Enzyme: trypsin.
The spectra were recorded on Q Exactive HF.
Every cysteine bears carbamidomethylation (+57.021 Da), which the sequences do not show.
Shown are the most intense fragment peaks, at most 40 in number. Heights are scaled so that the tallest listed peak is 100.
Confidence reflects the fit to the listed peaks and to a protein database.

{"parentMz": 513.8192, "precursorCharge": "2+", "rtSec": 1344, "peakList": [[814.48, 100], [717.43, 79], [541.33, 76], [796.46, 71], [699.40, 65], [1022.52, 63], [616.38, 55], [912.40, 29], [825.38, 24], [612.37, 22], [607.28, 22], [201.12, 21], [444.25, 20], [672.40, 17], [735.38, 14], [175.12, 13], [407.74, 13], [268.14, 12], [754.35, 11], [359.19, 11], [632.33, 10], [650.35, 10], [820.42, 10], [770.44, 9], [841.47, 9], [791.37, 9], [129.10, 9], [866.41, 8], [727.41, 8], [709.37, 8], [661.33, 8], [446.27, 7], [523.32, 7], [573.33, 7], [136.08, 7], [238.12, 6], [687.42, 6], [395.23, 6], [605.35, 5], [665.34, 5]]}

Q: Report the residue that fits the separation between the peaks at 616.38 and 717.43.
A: Observed difference: 101.05. Matching residue: threonine (T). Residue mass: 101.05.

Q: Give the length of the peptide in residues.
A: It has 10 residues.

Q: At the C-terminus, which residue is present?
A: R (arginine).

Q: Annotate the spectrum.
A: 175.12: y1, 201.12: int(VT), 407.74: y8++, 446.27: y4, 616.38: y6, 699.40: y7-H2O, 717.43: y7, 796.46: y8-H2O, 814.48: y8

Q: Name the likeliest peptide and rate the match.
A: IVPTGLAVTR - 0.99

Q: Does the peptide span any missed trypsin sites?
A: No missed cleavages.

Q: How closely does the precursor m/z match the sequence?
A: Compared with the calculated m/z (513.8189), the error amounts to +0.5 ppm.

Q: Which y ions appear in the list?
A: y1, y4, y6, y7 and y8.